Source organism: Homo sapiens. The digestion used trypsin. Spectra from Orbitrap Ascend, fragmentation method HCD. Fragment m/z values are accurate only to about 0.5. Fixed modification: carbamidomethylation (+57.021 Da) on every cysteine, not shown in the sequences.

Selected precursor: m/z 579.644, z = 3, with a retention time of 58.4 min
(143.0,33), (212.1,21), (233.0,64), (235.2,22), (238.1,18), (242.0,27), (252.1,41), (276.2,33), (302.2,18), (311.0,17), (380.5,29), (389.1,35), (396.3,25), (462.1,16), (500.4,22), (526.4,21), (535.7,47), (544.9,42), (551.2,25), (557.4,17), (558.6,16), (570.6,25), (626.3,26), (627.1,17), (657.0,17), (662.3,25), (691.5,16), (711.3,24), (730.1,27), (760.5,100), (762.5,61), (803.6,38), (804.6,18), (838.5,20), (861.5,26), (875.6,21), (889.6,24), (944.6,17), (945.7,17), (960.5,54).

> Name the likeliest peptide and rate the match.
LFQFLQAEPHNSLGK[+8.0142]
Reliability: 99%

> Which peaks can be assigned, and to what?
212.1 (y2), 233.0 (a2), 389.1 (b3), 526.4 (y5), 544.9 (y10^2), 730.1 (y13-H2O^2), 760.5 (y7), 889.6 (y8), 960.5 (y9)

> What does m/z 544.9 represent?
The peak at m/z 544.9 belongs to y10^2, i.e. the last 10 residues (QAEPHNSLGK), charge 2+.

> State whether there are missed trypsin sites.
Missed cleavages: none.